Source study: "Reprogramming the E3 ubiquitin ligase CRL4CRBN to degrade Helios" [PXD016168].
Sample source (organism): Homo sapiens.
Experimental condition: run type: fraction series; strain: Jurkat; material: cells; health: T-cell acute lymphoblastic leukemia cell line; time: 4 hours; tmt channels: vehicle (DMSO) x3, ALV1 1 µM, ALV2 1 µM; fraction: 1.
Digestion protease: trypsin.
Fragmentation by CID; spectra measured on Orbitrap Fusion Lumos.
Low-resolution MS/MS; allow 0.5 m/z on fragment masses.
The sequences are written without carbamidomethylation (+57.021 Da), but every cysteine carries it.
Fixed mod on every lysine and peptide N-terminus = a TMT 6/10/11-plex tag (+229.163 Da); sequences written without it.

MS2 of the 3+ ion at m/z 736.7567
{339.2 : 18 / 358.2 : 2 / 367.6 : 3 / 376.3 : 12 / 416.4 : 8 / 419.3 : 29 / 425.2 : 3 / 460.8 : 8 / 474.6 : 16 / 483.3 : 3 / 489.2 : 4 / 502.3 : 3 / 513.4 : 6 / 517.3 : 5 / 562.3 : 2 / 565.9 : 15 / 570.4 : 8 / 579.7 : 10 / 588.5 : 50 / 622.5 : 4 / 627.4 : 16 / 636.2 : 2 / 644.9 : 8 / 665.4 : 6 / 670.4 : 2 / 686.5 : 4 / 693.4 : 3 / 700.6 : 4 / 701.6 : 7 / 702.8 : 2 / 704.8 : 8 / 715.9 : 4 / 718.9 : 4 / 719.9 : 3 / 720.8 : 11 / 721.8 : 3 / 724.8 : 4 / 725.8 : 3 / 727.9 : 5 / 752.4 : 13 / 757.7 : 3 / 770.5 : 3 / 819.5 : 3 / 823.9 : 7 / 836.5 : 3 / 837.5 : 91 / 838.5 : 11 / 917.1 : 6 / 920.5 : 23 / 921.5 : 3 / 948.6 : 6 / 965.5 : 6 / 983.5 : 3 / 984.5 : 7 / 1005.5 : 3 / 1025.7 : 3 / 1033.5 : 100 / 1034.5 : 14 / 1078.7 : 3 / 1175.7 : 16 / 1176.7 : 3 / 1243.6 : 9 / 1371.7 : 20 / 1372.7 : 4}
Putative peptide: QGSYSPALPLQPLGGHK [0.99]
Modifications: only the fixed ones
Theoretical neutral mass: 2207.2468 Da
Precursor error: +0.7 ppm
Cleavages seen: 12 of 16
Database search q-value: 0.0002
Species: Homo sapiens
Observed mass: 2207.248 Da
Labelled peaks:
{339.2 : 18 <?> / 358.2 : 2 <?> / 367.6 : 3 <?> / 376.3 : 12 <y1> / 416.4 : 8 <?> / 419.3 : 29 <y6^2+> / 425.2 : 3 <?> / 460.8 : 8 <?> / 474.6 : 16 <?> / 483.3 : 3 <y7^2+> / 489.2 : 4 <?> / 502.3 : 3 <b3> / 513.4 : 6 <y2> / 517.3 : 5 <b8^2+> / 562.3 : 2 <?> / 565.9 : 15 <b9^2+> / 570.4 : 8 <y3> / 579.7 : 10 <?> / 588.5 : 50 <y9^2+> / 622.5 : 4 <b10^2+> / 627.4 : 16 <y4> / 636.2 : 2 <?> / 644.9 : 8 <y10^2+> / 665.4 : 6 <b4> / 670.4 : 2 <?> / 686.5 : 4 <b11^2+> / 693.4 : 3 <?> / 700.6 : 4 <?> / 701.6 : 7 <?> / 702.8 : 2 <?> / 704.8 : 8 <?> / 715.9 : 4 <?> / 718.9 : 4 <?> / 719.9 : 3 <?> / 720.8 : 11 <?> / 721.8 : 3 <?> / 724.8 : 4 <?> / 725.8 : 3 <?> / 727.9 : 5 <?> / 752.4 : 13 <b5> / 757.7 : 3 <?> / 770.5 : 3 <?> / 819.5 : 3 <y6-18> / 823.9 : 7 <?> / 836.5 : 3 <?> / 837.5 : 91 <y6> / 838.5 : 11 <y6 iso1> / 917.1 : 6 <?> / 920.5 : 23 <b7> / 921.5 : 3 <b7 iso1> / 948.6 : 6 <y7-17> / 965.5 : 6 <y7> / 983.5 : 3 <?> / 984.5 : 7 <?> / 1005.5 : 3 <?> / 1025.7 : 3 <?> / 1033.5 : 100 <b8> / 1034.5 : 14 <b8 iso1> / 1078.7 : 3 <y8> / 1175.7 : 16 <y9> / 1176.7 : 3 <y9 iso1> / 1243.6 : 9 <b10> / 1371.7 : 20 <b11> / 1372.7 : 4 <b11 iso1>}